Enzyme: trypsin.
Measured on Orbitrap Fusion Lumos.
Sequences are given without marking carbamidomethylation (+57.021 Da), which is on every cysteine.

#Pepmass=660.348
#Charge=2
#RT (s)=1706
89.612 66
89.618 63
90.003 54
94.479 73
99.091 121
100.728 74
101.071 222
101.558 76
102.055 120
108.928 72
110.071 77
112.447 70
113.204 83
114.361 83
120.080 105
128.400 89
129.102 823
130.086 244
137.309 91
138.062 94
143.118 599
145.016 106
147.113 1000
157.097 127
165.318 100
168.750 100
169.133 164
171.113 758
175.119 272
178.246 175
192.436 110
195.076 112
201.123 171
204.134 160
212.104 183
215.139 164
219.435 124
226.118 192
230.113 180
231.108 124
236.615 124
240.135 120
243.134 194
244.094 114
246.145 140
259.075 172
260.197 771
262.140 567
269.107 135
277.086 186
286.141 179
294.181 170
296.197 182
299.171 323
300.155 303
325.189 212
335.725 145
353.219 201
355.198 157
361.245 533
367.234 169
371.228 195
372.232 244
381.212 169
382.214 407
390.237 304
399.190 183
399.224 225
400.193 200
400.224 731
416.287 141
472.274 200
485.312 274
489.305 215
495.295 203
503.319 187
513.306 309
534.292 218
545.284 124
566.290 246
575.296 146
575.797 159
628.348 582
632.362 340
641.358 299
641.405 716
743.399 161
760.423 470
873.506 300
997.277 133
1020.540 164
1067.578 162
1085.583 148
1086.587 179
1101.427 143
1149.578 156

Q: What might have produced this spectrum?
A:
* GLEM[Oxidation]LQEIKDK [confident]

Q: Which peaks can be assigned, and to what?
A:
imm Q: 101.071
imm E: 102.055
y(1)-H2O: 129.102
y(1)-NH3: 130.086
a(2): 143.118
y(1): 147.113
b(2): 171.113
y(2): 262.140
b(3): 300.155
internal-EIK-H2O: 353.219
internal-EIK: 371.228
y(3): 390.237
y(4)-H2O: 485.312
y(4): 503.319
y(9)-H2O^2+: 566.290
y(9)^2+: 575.296
y(9)^2+ isotope: 575.797
prec-CH4SO^2+: 628.348
y(5): 632.362
y(6)-NH3: 743.399
y(6): 760.423
y(7): 873.506
y(8): 1020.540
y(9)-CH4SO: 1085.583
y(9)-CH4SO isotope: 1086.587
y(9): 1149.578